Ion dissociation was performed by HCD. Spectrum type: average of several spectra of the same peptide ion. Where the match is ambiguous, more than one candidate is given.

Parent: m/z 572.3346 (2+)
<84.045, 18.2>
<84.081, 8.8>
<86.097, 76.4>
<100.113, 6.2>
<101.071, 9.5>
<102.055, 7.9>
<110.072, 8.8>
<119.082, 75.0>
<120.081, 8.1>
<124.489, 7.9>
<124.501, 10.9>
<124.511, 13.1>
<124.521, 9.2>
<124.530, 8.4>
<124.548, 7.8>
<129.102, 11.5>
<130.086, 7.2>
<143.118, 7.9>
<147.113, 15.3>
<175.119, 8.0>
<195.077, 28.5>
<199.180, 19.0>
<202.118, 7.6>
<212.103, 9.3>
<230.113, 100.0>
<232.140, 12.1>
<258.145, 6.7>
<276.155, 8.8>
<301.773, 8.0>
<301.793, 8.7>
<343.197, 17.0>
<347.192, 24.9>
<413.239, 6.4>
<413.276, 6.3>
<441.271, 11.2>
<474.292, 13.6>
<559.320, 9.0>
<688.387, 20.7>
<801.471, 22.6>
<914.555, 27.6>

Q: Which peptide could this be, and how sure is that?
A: TQLIDVI(+14.02)AEK, 0.99

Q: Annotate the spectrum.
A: 84.045 Imm-E-H2O; 84.081 Imm-K-NH3; 86.097 Imm-L/I; 101.071 Imm-Q; 102.055 Imm-E; 129.102 y1-H2O+; 130.086 y1-NH3+; 147.113 y1+; 202.118 a2+; 212.103 b2-H2O+; 230.113 b2+; 258.145 y2-H2O+; 276.155 y2+; 343.197 b3+; 347.192 y3+; 413.239 internal DVI(+14.02)A; 441.271 internal LIDV; 474.292 y4+; 688.387 y6+; 801.471 y7+; 914.555 y8+

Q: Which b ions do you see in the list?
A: b2 and b3.

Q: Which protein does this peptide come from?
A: DNA-binding protein HU-alpha (hupA, P0ACF0), residues 4 to 13.

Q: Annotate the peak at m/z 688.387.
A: Identity of m/z 688.387: y6+ - the last 6 residues (DVIAEK), charge 1+.